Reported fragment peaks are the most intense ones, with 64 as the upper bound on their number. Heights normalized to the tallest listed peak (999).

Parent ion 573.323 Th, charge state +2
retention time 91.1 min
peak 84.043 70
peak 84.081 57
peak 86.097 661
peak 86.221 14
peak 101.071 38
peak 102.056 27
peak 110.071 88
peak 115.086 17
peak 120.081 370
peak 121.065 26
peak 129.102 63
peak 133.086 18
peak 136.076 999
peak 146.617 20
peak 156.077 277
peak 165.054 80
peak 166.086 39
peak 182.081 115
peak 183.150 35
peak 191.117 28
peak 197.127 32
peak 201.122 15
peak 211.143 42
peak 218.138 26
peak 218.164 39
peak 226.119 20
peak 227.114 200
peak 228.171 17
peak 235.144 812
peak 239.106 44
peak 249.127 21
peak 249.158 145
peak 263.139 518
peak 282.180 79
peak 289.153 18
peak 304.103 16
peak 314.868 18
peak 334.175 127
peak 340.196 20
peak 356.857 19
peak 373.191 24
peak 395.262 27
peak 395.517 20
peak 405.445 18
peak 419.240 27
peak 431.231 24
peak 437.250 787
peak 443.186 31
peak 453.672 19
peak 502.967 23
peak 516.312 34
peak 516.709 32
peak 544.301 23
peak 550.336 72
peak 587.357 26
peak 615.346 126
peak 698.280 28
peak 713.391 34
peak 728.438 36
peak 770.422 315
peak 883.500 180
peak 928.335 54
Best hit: VYIGYLPLAH
Estimated probability: 0.99
Mods: none
Elemental formula: C57H84N12O13
Matched intensity: 74%
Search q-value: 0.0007
Protein: Fatty acid CoA ligase Acsl3 (ACSL3, O95573)
Residues: 323-332
Precursor neutral mass: 1144.631 Da
Order not fixed by the main ion series: V1-Y2
Peak labels:
86.097,immonium L/I
110.071,immonium H
136.076,immonium Y
156.077,y1
183.150,internal LP-28
211.143,internal LP
227.114,y2
235.144,a2
263.139,b2
282.180,internal PLA
334.175,internal YIG
340.196,y3
395.262,internal LPLA
419.240,y4-18
431.231,internal GYLP
437.250,y4
550.336,y5
713.391,y6
770.422,y7
883.500,y8

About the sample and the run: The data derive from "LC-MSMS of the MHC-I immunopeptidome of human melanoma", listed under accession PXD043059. The sample originates from Homo sapiens. Experimental condition: extract: MHC class I immunoprecipitated peptides. Peptides analyzed as is, no protease digest. The instrument used was orbitrap.